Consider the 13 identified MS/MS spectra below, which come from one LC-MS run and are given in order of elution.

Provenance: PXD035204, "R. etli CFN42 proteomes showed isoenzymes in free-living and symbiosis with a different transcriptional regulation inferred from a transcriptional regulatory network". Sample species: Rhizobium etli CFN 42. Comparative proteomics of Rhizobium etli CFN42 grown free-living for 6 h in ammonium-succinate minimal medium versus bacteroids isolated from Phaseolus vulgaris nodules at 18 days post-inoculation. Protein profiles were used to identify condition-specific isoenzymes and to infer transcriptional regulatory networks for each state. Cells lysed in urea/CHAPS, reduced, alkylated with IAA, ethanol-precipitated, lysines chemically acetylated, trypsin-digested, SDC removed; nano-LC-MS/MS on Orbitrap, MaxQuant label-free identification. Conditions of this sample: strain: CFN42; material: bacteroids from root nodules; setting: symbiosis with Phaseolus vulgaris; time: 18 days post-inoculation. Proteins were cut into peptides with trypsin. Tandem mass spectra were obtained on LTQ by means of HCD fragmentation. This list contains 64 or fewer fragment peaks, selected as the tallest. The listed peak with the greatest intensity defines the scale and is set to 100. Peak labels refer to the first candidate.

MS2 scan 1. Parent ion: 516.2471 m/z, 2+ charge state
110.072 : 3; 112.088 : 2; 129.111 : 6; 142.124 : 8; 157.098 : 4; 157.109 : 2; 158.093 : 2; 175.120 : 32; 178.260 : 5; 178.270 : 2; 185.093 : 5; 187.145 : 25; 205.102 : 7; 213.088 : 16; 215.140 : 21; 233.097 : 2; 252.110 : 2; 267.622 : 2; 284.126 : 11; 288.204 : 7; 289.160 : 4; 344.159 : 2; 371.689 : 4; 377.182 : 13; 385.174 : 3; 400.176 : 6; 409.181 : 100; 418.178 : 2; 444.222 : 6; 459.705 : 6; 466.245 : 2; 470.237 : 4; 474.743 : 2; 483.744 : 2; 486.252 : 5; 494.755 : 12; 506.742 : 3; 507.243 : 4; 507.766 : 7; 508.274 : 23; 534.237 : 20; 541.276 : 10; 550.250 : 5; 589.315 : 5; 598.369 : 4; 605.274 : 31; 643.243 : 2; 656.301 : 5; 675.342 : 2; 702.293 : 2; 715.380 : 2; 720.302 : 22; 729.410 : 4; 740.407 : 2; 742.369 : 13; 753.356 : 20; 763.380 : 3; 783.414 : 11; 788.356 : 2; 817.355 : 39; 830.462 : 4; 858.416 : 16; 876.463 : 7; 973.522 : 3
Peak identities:
ion	m/z
y1	175.120
y4	534.237
y4++	267.622
y5	605.274
y6	720.302
y7	817.355
y7++	409.181
y8++	459.705
b2	215.140
y1-H2O	157.109
y1-NH3	158.093
y4-CH4SO	470.237
y5-CH4SO	541.276
y6-CH4SO	656.301
y6-H2O	702.293
y7-CH4SO	753.356
y7-CH4SO++	377.182
y7-H2O++	400.176
a2	187.145
precursor-H2O++	507.243
internal PD-CO	185.093
internal PD	213.088
internal PDA	284.126
internal TPDA	385.174
internal PDAPM[Oxidation]D	643.243
immonium R-NH3	112.088
Sequence: ITPDAPM[Oxidation]DR
Confidence: 99%
Calculated mass: 1030.4753 Da; Neutral mass: 1030.480 Da

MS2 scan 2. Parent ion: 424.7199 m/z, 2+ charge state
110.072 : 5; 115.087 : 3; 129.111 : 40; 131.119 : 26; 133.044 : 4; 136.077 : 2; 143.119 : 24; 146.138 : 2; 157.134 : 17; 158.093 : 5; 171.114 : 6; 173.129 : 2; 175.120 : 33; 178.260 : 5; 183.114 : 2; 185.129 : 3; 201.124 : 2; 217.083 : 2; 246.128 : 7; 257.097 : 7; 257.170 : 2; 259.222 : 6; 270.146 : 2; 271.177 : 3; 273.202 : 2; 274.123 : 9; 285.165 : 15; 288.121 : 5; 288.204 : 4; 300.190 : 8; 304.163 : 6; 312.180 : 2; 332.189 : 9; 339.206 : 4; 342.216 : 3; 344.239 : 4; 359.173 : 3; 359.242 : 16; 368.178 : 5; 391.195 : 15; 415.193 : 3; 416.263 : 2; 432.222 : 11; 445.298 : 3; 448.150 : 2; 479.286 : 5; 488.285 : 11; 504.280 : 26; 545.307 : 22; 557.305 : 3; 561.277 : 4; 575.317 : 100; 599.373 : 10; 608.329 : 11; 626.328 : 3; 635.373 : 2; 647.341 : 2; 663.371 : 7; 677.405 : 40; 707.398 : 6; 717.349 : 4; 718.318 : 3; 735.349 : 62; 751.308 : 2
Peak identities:
ion	m/z
y1	175.120
y2	288.204
y3	359.242
y4	488.285
y5	575.317
y6	735.349
y6++	368.178
b2	274.123
y1-NH3	158.093
y2-NH3	271.177
y3-NH3	342.216
y5-H2O	557.305
y6-NH3	718.318
y6-H2O++	359.173
a2	246.128
internal AL-CO	157.134
internal AL	185.129
internal SE	217.083
internal SEA	288.121
internal C[Carbamidomethyl]SEA	448.150
immonium C(cam)	133.044
Sequence: LC[Carbamidomethyl]SEALR
Confidence: 99%
Calculated mass: 847.4222 Da; Neutral mass: 847.425 Da

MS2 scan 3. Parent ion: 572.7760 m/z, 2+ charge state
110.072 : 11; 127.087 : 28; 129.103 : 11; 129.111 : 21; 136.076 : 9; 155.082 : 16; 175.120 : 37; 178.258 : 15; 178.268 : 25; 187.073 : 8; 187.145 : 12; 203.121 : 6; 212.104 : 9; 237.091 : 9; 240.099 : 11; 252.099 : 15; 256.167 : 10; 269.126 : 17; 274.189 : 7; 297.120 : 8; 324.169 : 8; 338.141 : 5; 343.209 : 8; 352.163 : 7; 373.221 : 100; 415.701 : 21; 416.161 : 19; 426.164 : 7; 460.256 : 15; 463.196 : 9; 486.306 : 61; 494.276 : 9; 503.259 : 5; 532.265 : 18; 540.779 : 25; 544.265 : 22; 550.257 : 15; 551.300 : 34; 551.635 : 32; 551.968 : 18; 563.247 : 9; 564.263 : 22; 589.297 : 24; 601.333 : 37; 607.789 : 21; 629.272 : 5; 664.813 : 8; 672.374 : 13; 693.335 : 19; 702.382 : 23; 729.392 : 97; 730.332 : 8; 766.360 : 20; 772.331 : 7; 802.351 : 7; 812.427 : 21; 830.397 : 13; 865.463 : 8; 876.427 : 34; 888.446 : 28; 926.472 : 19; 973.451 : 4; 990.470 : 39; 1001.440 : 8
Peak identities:
ion	m/z
y1	175.120
y3	373.221
y4	486.306
y5	601.333
y6	672.374
y7	729.392
y8	876.427
y9	990.470
y10++	544.265
b2	155.082
b3	269.126
b4	416.161
b8	772.331
y8-CH4SO	812.427
y9-CH4SO	926.472
y9-NH3	973.451
b3-NH3	252.099
b4-CH4SO	352.163
a2	127.087
precursor-CH4SO++	540.779
precursor-NH3++	564.263
internal AD	187.073
internal PN	212.104
Sequence: GPNM[Oxidation]GADIPTR
Confidence: 99%
Calculated mass: 1143.5343 Da; Neutral mass: 1143.537 Da
Looks chimeric with: EQGEIEGEVR (2+, m/z 573.28): y2 274.189, y4 460.256, y5 589.297, y6 702.382, y8 888.446

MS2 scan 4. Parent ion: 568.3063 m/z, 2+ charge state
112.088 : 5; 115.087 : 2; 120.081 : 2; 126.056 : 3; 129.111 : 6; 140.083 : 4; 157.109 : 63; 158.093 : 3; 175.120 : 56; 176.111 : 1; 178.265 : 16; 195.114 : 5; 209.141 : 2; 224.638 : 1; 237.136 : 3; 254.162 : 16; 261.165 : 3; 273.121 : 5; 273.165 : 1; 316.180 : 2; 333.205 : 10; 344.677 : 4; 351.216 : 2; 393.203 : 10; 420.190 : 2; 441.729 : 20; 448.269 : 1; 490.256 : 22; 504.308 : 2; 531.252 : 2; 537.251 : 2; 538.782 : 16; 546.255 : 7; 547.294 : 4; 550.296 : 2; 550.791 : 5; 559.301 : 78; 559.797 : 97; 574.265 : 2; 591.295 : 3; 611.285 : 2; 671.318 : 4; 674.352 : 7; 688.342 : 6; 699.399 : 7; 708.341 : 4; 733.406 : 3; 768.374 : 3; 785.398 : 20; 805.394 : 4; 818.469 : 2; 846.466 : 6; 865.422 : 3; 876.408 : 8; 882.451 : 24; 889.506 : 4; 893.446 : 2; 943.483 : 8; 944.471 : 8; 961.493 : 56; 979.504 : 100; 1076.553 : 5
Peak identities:
ion	m/z
y1	175.120
y5	591.295
y6	688.342
y6++	344.677
y7	785.398
y7++	393.203
y8	882.451
y8++	441.729
y9	979.504
y9++	490.256
b2	254.162
b3	351.216
b4	448.269
b5++	273.165
b7	699.399
b8	846.466
b9	961.493
y1-H2O	157.109
y1-NH3	158.093
y2-NH3	273.121
y3-NH3	420.190
y5-NH3	574.265
y6-NH3	671.318
y7-NH3	768.374
y8-NH3	865.422
b2-NH3	237.136
b3-H2O	333.205
b9-H2O	943.483
b9-NH3	944.471
a8	818.469
precursor-H2O++	559.301
precursor-NH3++	559.797
internal PP	195.114
internal PPPGFD	611.285
immonium R-NH3	112.088
immonium F	120.081
Sequence: RPPPPPGFDR
Confidence: 99%
Calculated mass: 1134.5934 Da; Neutral mass: 1134.598 Da

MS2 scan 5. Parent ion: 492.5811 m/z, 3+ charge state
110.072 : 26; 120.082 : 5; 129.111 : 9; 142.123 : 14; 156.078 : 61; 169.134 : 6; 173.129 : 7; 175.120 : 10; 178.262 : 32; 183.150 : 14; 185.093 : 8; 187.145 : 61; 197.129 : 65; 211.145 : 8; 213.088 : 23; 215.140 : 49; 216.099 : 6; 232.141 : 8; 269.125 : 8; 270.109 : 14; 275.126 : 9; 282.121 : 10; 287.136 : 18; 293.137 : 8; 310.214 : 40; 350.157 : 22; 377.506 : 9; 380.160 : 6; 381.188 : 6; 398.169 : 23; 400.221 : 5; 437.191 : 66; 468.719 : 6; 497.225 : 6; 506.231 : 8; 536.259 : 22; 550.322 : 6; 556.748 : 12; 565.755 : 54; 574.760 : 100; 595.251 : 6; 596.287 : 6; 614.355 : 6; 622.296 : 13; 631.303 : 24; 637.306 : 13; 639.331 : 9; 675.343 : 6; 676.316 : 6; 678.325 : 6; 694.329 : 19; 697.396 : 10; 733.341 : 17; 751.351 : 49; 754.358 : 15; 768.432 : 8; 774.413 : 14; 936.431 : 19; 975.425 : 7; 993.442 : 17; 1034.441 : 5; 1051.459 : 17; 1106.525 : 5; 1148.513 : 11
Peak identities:
ion	m/z
y1	156.078
y2	293.137
y3	350.157
y4	437.191
y5	536.259
y6	637.306
y7	694.329
y8	751.351
y10	936.431
y10++	468.719
y11	1051.459
y12	1148.513
y12++	574.760
y13++	631.303
b2	215.140
y2-H2O	275.126
y7-H2O	676.316
y8-H2O	733.341
y11-NH3	1034.441
y12-H2O++	565.755
y13-H2O++	622.296
b2-H2O	197.129
b3-H2O	310.214
a2	187.145
internal LP-CO	183.150
internal PD-CO	185.093
internal LP	211.145
internal PD	213.088
internal GGT	216.099
internal PDG	270.109
internal SGH	282.121
internal VSGH	381.188
internal PDGQ	398.169
immonium H	110.072
Sequence: ITLPDGQGGTVSGHH
Confidence: 99%
Calculated mass: 1474.7165 Da; Neutral mass: 1474.721 Da

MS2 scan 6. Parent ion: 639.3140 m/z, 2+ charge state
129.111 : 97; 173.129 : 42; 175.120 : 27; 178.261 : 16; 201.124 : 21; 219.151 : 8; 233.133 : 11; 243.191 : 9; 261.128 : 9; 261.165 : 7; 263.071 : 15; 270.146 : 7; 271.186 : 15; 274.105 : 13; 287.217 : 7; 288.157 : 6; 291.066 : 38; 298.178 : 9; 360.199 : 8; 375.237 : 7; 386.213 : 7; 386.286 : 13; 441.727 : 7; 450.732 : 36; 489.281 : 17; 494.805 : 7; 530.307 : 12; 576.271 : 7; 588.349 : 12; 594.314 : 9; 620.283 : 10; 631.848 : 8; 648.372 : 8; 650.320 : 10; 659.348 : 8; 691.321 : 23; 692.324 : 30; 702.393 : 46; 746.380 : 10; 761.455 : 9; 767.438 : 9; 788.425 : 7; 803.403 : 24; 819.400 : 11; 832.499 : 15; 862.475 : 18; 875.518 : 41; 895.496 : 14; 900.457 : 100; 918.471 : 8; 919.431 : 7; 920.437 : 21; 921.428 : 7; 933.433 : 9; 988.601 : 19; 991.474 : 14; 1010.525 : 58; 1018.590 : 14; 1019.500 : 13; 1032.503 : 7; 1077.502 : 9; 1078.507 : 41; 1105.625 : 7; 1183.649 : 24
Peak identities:
ion	m/z
y1	175.120
y3	360.199
y5	620.283
y6	691.321
y8	919.431
y10	1077.502
b2	201.124
b3	288.157
b3-H2O	270.146
a2	173.129
Sequence: SLSADIAMENAR
Confidence: 90%
Calculated mass: 1276.6082 Da; Neutral mass: 1276.613 Da

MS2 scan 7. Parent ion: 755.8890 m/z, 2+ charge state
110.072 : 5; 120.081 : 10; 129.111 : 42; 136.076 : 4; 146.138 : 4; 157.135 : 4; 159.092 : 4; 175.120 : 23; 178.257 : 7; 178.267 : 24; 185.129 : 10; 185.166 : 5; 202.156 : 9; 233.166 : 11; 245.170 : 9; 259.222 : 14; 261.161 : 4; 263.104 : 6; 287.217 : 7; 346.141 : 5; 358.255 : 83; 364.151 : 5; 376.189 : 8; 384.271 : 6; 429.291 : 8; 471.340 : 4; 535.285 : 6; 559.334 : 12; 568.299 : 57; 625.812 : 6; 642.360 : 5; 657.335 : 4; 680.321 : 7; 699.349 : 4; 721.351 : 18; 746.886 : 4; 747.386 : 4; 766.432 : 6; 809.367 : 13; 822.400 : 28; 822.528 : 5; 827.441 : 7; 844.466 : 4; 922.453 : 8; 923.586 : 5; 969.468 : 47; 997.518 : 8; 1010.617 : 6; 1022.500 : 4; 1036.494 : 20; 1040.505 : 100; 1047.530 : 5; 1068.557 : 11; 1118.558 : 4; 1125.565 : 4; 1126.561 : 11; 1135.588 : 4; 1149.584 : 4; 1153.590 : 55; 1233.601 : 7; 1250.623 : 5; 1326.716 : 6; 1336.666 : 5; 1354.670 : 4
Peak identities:
ion	m/z
y1	175.120
y4	559.334
y7	844.466
y10	1135.588
y10++	568.299
y11	1250.623
y11++	625.812
y12++	699.349
b2	261.161
b3	376.189
b12	1336.666
y5-NH3	657.335
y7-NH3	827.441
y9-NH3	1047.530
y10-NH3	1118.558
y11-NH3	1233.601
a2	233.166
precursor-H2O++	746.886
immonium F	120.081
immonium Y	136.076
precursor-H2O++ isotope	747.386
Sequence: LFDAGYGLDEVRR
Confidence: 99%
Calculated mass: 1509.7576 Da; Neutral mass: 1509.763 Da
Looks chimeric with: FDTINLESTETSR (2+, m/z 756.87): b2 263.104, b3 364.151, y6 680.321, y7 809.367, y8 922.453, y9 1036.494, y10 1149.584

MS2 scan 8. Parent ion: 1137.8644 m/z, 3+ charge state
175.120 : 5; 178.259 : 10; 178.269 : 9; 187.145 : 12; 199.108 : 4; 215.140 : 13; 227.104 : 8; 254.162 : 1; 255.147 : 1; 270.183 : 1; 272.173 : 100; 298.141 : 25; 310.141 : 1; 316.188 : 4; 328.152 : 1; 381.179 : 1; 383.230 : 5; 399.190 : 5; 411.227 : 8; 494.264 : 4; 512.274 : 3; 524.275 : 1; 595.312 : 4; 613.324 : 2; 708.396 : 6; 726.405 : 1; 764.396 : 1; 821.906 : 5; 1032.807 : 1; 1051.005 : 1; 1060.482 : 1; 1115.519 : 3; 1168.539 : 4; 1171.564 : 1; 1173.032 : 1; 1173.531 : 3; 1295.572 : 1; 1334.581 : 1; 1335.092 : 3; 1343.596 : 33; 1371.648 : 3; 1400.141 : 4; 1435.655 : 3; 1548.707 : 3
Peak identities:
ion	m/z
y1	175.120
y2	272.173
y11	1171.564
y14++	764.396
y15++	821.906
y20++	1051.005
y21++	1115.519
y22++	1173.032
y25++	1343.596
y26++	1400.141
y27++	1435.655
y29++	1548.707
y29+++	1032.807
b2	215.140
b3	316.188
b6	613.324
b7	726.405
y2-H2O	254.162
y2-NH3	255.147
y25-H2O++	1334.581
y25-NH3++	1335.092
b5-H2O	524.275
b6-H2O	595.312
b7-H2O	708.396
a2	187.145
internal TP	199.108
internal PE	227.104
internal PEA	298.141
internal TPE-H2O	310.141
internal TPE	328.152
internal TPEA	399.190
internal PEAL	411.227
Sequence: TLTPEALPEDDENAGTDDRVTPTAVGETEDPR
Confidence: 90%
Calculated mass: 3410.5597 Da; Neutral mass: 3410.571 Da

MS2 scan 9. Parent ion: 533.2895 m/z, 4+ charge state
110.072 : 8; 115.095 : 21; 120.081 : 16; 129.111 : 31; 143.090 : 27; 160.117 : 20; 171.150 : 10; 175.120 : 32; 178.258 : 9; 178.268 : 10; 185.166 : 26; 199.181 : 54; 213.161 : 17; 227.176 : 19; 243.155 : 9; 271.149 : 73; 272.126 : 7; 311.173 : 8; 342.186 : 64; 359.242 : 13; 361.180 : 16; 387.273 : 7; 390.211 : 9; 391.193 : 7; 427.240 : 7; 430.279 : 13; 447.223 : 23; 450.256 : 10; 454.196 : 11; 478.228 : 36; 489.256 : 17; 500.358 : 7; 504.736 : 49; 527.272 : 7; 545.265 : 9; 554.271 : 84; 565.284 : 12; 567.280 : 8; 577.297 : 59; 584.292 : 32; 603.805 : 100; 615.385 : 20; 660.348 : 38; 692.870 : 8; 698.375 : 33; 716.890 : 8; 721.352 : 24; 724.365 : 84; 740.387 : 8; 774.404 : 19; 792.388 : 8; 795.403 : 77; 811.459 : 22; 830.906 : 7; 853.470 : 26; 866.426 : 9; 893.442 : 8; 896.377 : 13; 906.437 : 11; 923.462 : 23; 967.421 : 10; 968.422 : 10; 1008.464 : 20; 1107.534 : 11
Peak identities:
ion	m/z
y1	175.120
y3	390.211
y4	527.272
y5	584.292
y6	721.352
y6++	361.180
y7	792.388
y8	893.442
y8++	447.223
y9	1008.464
y9++	504.736
y10	1107.534
y10++	554.271
y11++	603.805
y12++	660.348
y13++	716.890
y14++	774.404
b2	227.176
b7	698.375
b8	811.459
y10-H2O++	545.265
a2	199.181
internal LV-CO	185.166
internal LV	213.161
internal GVD	272.126
immonium H	110.072
Sequence: LIEAGVDLLVVDTAHGHSQR
Confidence: 99%
Calculated mass: 2129.1229 Da; Neutral mass: 2129.129 Da

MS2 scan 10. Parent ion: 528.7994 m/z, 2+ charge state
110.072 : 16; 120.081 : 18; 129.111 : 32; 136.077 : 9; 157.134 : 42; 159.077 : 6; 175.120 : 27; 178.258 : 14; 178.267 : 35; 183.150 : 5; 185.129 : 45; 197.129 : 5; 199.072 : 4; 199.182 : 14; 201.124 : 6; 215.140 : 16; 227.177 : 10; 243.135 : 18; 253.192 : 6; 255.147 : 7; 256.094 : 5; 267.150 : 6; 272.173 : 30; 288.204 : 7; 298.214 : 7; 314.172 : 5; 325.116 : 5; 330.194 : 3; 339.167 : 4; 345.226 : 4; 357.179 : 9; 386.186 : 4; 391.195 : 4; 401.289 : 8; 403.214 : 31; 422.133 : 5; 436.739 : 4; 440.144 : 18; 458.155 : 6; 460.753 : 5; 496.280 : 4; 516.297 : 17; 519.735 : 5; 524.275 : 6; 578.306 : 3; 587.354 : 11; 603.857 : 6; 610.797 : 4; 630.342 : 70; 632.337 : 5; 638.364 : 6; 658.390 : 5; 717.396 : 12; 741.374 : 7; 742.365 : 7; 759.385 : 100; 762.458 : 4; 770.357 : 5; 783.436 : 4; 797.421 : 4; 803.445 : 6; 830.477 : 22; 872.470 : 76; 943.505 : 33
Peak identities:
ion	m/z
y1	175.120
y2	272.173
y3	403.214
y4	516.297
y5	630.342
y6	759.385
y7	872.470
y7++	436.739
y8	943.505
b2	185.129
b3	298.214
y2-NH3	255.147
y3-NH3	386.186
y6-H2O	741.374
y6-NH3	742.365
b5-NH3	524.275
a2	157.134
internal IE-CO	215.140
internal IE	243.135
internal AIE	314.172
internal IEN-H2O	339.167
internal IEN	357.179
Sequence: LAIENIMPR
Confidence: 99%
Calculated mass: 1055.5798 Da; Neutral mass: 1055.584 Da

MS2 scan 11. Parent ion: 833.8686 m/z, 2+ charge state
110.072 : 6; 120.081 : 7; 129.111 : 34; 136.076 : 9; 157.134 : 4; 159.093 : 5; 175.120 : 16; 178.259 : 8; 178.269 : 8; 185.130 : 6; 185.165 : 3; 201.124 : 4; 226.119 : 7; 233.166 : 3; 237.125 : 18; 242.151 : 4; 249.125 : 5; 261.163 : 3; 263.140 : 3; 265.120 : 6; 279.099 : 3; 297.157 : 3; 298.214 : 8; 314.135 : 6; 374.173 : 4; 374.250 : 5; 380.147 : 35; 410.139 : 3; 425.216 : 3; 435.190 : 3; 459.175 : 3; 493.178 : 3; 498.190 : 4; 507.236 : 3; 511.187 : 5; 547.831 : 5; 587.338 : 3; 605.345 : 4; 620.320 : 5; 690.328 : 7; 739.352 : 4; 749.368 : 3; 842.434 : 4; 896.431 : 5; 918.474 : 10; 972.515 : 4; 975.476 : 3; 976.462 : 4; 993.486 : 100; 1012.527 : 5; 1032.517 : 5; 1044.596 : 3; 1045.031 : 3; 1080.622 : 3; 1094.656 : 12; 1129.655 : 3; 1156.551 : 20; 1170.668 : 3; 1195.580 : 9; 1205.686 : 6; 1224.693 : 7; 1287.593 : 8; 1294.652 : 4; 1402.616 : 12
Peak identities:
ion	m/z
y1	175.120
y5	507.236
y6	620.320
y7	749.368
y8	896.431
y9	993.486
y10	1156.551
y11	1287.593
y12	1402.616
b2	265.120
b3	380.147
b4	511.187
y9-H2O	975.476
y9-NH3	976.462
b4-H2O	493.178
a2	237.125
internal LS	201.124
internal YD	279.099
internal PFE	374.173
internal YDM	410.139
immonium F	120.081
immonium Y	136.076
Sequence: TYDMYPFELSGGMR
Confidence: 99%
Calculated mass: 1665.7167 Da; Neutral mass: 1665.723 Da

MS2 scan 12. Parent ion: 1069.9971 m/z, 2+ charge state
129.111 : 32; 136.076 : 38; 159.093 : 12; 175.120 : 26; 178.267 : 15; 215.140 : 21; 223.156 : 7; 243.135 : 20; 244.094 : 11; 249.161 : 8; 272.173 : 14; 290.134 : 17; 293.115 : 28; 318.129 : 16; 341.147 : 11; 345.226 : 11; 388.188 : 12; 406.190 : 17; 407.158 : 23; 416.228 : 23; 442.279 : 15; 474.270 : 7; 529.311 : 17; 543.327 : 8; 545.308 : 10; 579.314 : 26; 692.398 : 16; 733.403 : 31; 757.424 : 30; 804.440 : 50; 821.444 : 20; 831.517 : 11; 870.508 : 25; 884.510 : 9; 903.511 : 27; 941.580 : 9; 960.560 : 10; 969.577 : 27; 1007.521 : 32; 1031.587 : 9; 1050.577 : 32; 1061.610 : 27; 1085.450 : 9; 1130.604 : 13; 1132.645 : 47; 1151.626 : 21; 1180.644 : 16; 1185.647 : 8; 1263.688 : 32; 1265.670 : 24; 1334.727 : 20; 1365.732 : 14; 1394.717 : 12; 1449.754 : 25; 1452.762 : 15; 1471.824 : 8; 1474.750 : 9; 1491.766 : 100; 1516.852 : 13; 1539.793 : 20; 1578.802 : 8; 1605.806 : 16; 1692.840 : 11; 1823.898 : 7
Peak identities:
ion	m/z
y1	175.120
y3	345.226
y4	442.279
y5	543.327
immonium Y	136.076
immonium W	159.093
Sequence: GDEQM[Oxidation]GGTWNYLDITPLGR
Confidence: 85%
Other possibilities: GDEQMGGTW[Oxidation]NYLDITPLGR - 5%
Same sequence; the site is what is uncertain.
Calculated mass: 2137.9739 Da; Neutral mass: 2137.980 Da

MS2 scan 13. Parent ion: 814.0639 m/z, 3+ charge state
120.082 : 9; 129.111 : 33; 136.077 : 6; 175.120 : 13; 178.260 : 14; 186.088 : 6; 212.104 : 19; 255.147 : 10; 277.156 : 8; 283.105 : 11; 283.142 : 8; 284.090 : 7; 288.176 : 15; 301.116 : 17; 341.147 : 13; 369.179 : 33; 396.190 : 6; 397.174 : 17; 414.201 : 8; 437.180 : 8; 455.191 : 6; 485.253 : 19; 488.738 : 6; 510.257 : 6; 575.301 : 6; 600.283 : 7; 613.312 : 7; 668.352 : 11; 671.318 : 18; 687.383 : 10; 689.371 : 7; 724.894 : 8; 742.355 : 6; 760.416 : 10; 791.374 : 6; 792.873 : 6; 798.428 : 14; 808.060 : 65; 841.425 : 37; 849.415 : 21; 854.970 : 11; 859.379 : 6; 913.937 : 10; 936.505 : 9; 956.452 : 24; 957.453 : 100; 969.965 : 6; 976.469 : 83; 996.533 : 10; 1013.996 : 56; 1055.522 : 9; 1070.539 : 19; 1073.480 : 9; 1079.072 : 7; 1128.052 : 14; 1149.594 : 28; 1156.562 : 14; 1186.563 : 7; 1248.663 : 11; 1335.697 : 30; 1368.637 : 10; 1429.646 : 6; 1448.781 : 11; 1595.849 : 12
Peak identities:
ion	m/z
y1	175.120
y3	485.253
y4	600.283
y5	671.318
y7	841.425
y8	956.452
y9	1055.522
y13++	792.873
y14++	849.415
y15++	913.937
y16++	957.453
y17++	1013.996
y18++	1070.539
y19++	1128.052
y20++	1156.562
b2	186.088
b3	301.116
b4	414.201
b3-H2O	283.105
b3-NH3	284.090
b4-H2O	396.190
b4-NH3	397.174
b5-NH3	510.257
b12-NH3	1368.637
b14-H2O++	791.374
b18-NH3++	969.965
precursor-H2O+++	808.060
immonium F	120.082
immonium Y	136.077
Sequence: QGDIISEIRDEEVDGLADFYR
Confidence: 99%
Calculated mass: 2439.1554 Da; Neutral mass: 2439.170 Da